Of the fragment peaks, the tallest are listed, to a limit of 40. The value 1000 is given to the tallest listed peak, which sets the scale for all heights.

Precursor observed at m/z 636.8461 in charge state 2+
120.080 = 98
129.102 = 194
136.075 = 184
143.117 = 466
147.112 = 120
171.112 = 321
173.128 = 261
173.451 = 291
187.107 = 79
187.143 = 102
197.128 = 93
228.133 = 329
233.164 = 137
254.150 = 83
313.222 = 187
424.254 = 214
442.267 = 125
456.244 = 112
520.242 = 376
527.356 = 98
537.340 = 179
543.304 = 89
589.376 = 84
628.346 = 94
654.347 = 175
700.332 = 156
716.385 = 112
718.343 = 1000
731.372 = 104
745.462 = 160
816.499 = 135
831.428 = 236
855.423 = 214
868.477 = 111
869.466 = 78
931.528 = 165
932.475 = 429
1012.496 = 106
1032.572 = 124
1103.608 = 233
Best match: GLGLTLPTPM[Oxidation]EK
ID confidence: secure
Modified residues: oxidation on M10 | Elemental formula: C56H97N13O18S | Calculated monoisotopic mass: 1271.6795 Da | Explained intensity: 58% | Bonds covered: 7 of 11 | Protein's organism: Enterocloster hominis | Order not fixed by the main ion series: G1-L2, P7-T8, P9-E11
Explained peaks: 129.102 = y1-H2O, 143.117 = a2, 147.112 = y1, 171.112 = b2, 228.133 = b3, 424.254 = b5-H2O, 442.267 = b5, 456.244 = y4-CH4SO, 520.242 = y4, 537.340 = b6-H2O, 654.347 = y6-CH4SO, 700.332 = y6-H2O, 718.343 = y6, 831.428 = y7, 868.477 = y8-CH4SO, 932.475 = y8
Probably mixed in: AVATDAGVLMVVK (2+, m/z 637.36): 589.376 = y5, 745.462 = y7, 816.499 = y8, 931.528 = y9, 1032.572 = y10, 1103.608 = y11

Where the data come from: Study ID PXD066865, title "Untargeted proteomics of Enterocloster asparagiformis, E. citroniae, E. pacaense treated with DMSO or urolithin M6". Sample details: material: cell lysate; treatment: vehicle (DMSO); time: 4 h. Protein digestion was performed with trypsin. Instrument | Orbitrap Fusion.